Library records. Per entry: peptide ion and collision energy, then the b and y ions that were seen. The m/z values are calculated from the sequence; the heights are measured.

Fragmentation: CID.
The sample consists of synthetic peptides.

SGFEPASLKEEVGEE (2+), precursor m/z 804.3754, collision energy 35
277.103:80 <y2>
292.129:64 <b3>
334.124:81 <y3>
410.190:1 <y7 2+>
421.172:195 <b4>
433.193:84 <y4>
459.240:1 <b9 2+>
510.248:2 <y9 2+>
518.225:10 <b5>
523.761:2 <b10 2+>
545.767:2 <y10 2+>
562.235:16 <y5>
588.283:15 <b11 2+>
589.262:81 <b6>
594.293:163 <y11 2+>
637.817:46 <b12 2+>
658.814:64 <y12 2+>
666.328:41 <b13 2+>
676.294:57 <b7>
691.278:35 <y6>
730.849:551 <b14 2+>
732.349:45 <y13 2+>
760.859:6 <y14 2+>
789.378:137 <b8>
819.373:221 <y7>
917.473:38 <b9>
932.457:135 <y8>
1019.489:174 <y9>
1046.515:55 <b10>
1090.526:45 <y10>
1175.558:195 <b11>
1187.579:999 <y11>
1274.626:469 <b12>
1316.622:36 <y12>
1331.648:84 <b13>
1460.690:18 <b14>
1463.690:1 <y13>

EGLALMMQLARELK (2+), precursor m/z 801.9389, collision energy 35
260.197:291 <y2>
300.155:105 <b3>
371.193:212 <b4>
389.239:67 <y3>
429.264:407 <y7 2+>
484.277:889 <b5>
545.341:241 <y4>
560.304:404 <y9 2+>
615.317:562 <b6>
616.378:719 <y5>
616.846:719 <y10 2+>
652.365:883 <y11 2+>
672.344:579 <b12 2+>
708.907:264 <y12 2+>
729.462:574 <y6>
737.418:999 <y13 2+>
746.358:613 <b7>
857.520:464 <y7>
874.416:175 <b8>
987.500:195 <b9>
988.561:628 <y8>
1058.537:212 <b10>
1119.601:559 <y9>
1214.638:227 <b11>
1232.685:293 <y10>
1303.723:88 <y11>
1343.681:455 <b12>
1416.807:28 <y12>
1456.765:586 <b13>
1473.828:150 <y13>

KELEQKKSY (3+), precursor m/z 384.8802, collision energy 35
182.081:152 <y1>
186.118:2 <b3 2+>
199.108:5 <y3 2+>
258.145:73 <b2>
263.155:35 <y4 2+>
269.113:83 <y2>
327.184:999 <y5 2+>
371.229:69 <b3>
391.706:9 <y6 2+>
397.208:88 <y3>
442.764:143 <b7 2+>
448.248:331 <y7 2+>
500.271:290 <b4>
512.769:673 <y8 2+>
525.303:98 <y4>
628.330:6 <b5>
653.362:16 <y5>
756.425:31 <b6>
782.404:8 <y6>

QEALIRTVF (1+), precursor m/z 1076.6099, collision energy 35
329.146:21 <b3>
366.202:10 <y3>
442.230:27 <b4>
522.303:39 <y4>
555.314:45 <b5>
635.388:27 <y5>
711.415:175 <b6>
748.472:61 <y6>
812.462:114 <b7>
819.509:999 <y7>
911.531:402 <b8>
948.551:36 <y8>

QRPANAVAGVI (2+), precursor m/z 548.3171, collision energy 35
231.170:19 <y2>
284.154:3 <b5 2+>
285.167:30 <b2>
288.192:18 <y3>
319.672:1 <b6 2+>
359.229:29 <y4>
369.206:16 <b7 2+>
382.220:1 <b3>
404.725:26 <b8 2+>
433.236:382 <b9 2+>
453.257:11 <b4>
458.297:8 <y5>
482.770:999 <b10 2+>
484.288:27 <y10 2+>
529.334:12 <y6>
567.300:11 <b5>
638.337:15 <b6>
643.377:2 <y7>
714.414:1 <y8>
737.405:84 <b7>
808.442:73 <b8>
811.467:31 <y9>
865.464:107 <b9>
964.532:16 <b10>
967.568:1 <y10>

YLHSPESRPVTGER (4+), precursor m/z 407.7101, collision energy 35
175.119:103 <y1>
181.095:15 <y3 2+>
207.610:11 <b3 2+>
231.619:25 <y4 2+>
251.126:102 <b4 2+>
272.156:9 <y7 3+>
277.155:64 <b2>
281.153:1 <y5 2+>
299.653:21 <b5 2+>
301.167:9 <y8 3+>
304.162:36 <y2>
324.163:11 <b8 3+>
329.680:25 <y6 2+>
344.181:10 <y9 3+>
356.514:39 <b9 3+>
361.183:217 <y3>
364.174:95 <b6 2+>
376.532:280 <y10 3+>
389.537:105 <b10 3+>
414.214:62 <b3>
423.219:37 <b11 3+>
442.226:40 <b12 3+>
451.229:999 <y12 3+>
451.246:999 <y8 2+>
462.231:86 <y4>
485.241:61 <b13 3+>
485.741:61 <b8 2+>
488.923:707 <y13 3+>
501.246:51 <b4>
515.767:147 <y9 2+>
534.267:16 <b9 2+>
561.299:49 <y5>
564.294:249 <y10 2+>
583.801:140 <b10 2+>
607.810:169 <y11 2+>
634.325:30 <b11 2+>
658.352:15 <y6>
662.836:33 <b12 2+>
676.339:6 <y12 2+>
727.341:15 <b6>
727.357:15 <b13 2+>
970.474:1 <b8>
1030.528:1 <y9>

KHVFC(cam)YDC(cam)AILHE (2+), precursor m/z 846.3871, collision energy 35
266.161:23 <b2>
285.119:136 <y2>
365.230:56 <b3>
398.203:123 <y3>
418.200:2 <b6 2+>
429.195:4 <y7 2+>
511.287:32 <y4>
512.298:47 <b4>
582.325:27 <y5>
591.247:35 <b9 2+>
647.789:92 <b10 2+>
664.276:7 <y10 2+>
672.329:51 <b5>
704.331:95 <b11 2+>
713.810:9 <y11 2+>
742.355:249 <y6>
772.860:409 <b12 2+>
782.340:999 <y12 2+>
835.392:32 <b6>
857.382:43 <y7>
950.419:232 <b7>
1020.445:90 <y8>
1110.450:29 <b8>
1180.476:177 <y9>
1181.487:122 <b9>
1294.571:287 <b10>
1327.545:435 <y10>
1407.655:476 <b11>
1426.613:237 <y11>
1544.714:1 <b12>
1563.672:20 <y12>

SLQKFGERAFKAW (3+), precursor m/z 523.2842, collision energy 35
201.123:79 <b2>
205.097:221 <y1>
229.142:5 <b4 2+>
276.134:99 <y2>
276.152:99 <y4 2+>
302.676:2 <b5 2+>
311.671:10 <y5 2+>
329.182:23 <b3>
331.187:2 <b6 2+>
389.722:76 <y6 2+>
404.229:34 <y3>
454.243:60 <y7 2+>
457.277:21 <b4>
473.759:45 <b8 2+>
482.754:166 <y8 2+>
509.277:58 <b9 2+>
551.298:10 <y4>
556.288:538 <y9 2+>
582.812:109 <b10 2+>
604.345:47 <b5>
620.335:864 <y10 2+>
622.335:39 <y5>
646.859:275 <b11 2+>
661.367:39 <b6>
682.378:496 <b12 2+>
684.365:999 <y11 2+>
740.907:19 <y12 2+>
778.436:17 <y6>
790.409:28 <b7>
907.478:17 <y7>
946.510:3 <b8>
964.500:40 <y8>
1017.548:5 <b9>
1111.568:36 <y9>
1164.616:9 <b10>

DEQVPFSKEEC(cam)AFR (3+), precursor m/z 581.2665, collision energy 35
175.119:10 <y1>
197.116:5 <y3 2+>
245.077:39 <b2>
277.131:10 <y4 2+>
322.187:11 <y2>
373.135:112 <b3>
393.224:18 <y3>
406.174:31 <y6 2+>
466.230:12 <b8 2+>
470.221:16 <y7 2+>
472.204:218 <b4>
513.737:25 <y8 2+>
530.751:26 <b9 2+>
553.255:222 <y4>
587.271:9 <y9 2+>
595.272:13 <b10 2+>
635.798:999 <y10 2+>
675.288:18 <b11 2+>
682.298:23 <y5>
685.332:197 <y11 2+>
710.806:7 <b12 2+>
749.361:234 <y12 2+>
784.340:17 <b13 2+>
803.357:3 <b7>
811.340:10 <y6>
813.883:7 <y13 2+>
931.452:5 <b8>
939.435:1 <y7>
1026.467:1 <y8>
1060.495:3 <b9>
1173.536:1 <y9>
1189.537:3 <b10>

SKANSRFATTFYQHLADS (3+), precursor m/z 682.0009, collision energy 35
201.111:1 <b4 2+>
216.134:45 <b2>
221.077:34 <y2>
287.171:16 <b3>
292.114:16 <y3>
322.677:9 <b6 2+>
396.212:12 <b7 2+>
401.214:9 <b4>
405.198:27 <y4>
417.193:3 <y7 2+>
431.730:67 <b8 2+>
482.254:63 <b9 2+>
488.246:7 <b5>
490.727:17 <y8 2+>
532.778:121 <b10 2+>
541.251:39 <y9 2+>
542.257:117 <y5>
591.775:8 <y10 2+>
606.312:124 <b11 2+>
627.293:13 <y11 2+>
644.347:37 <b6>
670.315:128 <y6>
687.844:27 <b12 2+>
751.873:256 <b13 2+>
778.878:26 <y13 2+>
791.416:19 <b7>
820.402:416 <b14 2+>
822.394:50 <y14 2+>
833.379:138 <y7>
862.453:290 <b8>
876.944:464 <b15 2+>
879.416:219 <y15 2+>
912.463:485 <b16 2+>
914.934:999 <y16 2+>
963.501:35 <b9>
969.977:193 <b17 2+>
978.982:15 <y17 2+>
980.447:91 <y8>
1064.548:21 <b10>
1081.495:47 <y9>
1182.543:34 <y10>
1211.617:7 <b11>
1253.580:3 <y11>
1374.680:4 <b12>
1400.648:4 <y12>
1502.739:4 <b13>